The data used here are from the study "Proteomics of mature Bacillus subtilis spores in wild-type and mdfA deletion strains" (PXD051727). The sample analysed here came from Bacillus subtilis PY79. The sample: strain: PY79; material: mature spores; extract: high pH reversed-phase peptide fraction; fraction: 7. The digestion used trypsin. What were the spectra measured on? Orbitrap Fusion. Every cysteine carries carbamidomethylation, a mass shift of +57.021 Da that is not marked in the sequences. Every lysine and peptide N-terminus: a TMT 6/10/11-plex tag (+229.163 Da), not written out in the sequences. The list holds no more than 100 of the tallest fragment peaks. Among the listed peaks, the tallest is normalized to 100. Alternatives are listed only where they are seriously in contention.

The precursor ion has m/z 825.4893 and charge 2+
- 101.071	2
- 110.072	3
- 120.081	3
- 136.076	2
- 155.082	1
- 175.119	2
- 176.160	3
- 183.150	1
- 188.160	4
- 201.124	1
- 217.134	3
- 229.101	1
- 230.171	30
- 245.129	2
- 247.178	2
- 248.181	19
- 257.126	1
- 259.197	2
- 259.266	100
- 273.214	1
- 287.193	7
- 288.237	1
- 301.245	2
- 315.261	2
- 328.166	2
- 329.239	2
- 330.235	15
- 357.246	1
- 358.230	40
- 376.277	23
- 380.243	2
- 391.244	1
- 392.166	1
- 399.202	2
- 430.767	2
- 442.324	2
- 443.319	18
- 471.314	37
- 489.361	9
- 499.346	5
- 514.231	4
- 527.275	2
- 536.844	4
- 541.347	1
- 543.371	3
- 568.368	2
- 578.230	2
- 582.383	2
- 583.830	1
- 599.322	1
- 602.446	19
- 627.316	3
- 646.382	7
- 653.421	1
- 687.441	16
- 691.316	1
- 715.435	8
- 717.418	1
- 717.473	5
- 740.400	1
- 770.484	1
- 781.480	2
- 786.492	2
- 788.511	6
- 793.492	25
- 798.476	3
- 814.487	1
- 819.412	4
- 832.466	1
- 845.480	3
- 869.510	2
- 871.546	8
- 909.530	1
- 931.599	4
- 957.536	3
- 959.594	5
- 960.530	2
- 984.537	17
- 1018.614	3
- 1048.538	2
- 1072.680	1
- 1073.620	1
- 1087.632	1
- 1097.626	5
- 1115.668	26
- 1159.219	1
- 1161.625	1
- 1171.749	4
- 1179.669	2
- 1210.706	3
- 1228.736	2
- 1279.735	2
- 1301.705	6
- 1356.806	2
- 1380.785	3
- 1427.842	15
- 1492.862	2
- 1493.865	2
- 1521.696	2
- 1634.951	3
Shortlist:
1. GALPFM(ox)ADLIK (confidence 0.99)
Molecular formula: C71[13C]8H130N14[15N]2O19S
Theoretical neutral mass: 1648.9628 Da
Mass error: +0.8 ppm
Share of listed intensity explained: 55%
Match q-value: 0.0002
Taxon: Bacillus subtilis
Observed mass: 1648.964 Da
Ion assignments: imm(F) 120.081; intact tag 230.171; a1 259.197; b1 287.193; a2 330.235; b2 358.230; y1 376.277; int. PFM(ox) 392.166; a3 443.319; b3 471.314; y2 489.361; b4 568.368; int. PFM(ox)AD 578.230; y3 602.446; a5 687.441; int. PFM(ox)ADL 691.316; b5 715.435; y4 717.473; y5 788.511; parent-CH4SO 2+ 793.492; b6-CH4SO 798.476; b7-CH4SO 869.510; y6-CH4SO 871.546; b8-CH4SO 984.537; y7-CH4SO 1018.614; b8 1048.538; b9-CH4SO 1097.626; y8-CH4SO 1115.668; b9 1161.625; y8 1179.669; b10-CH4SO 1210.706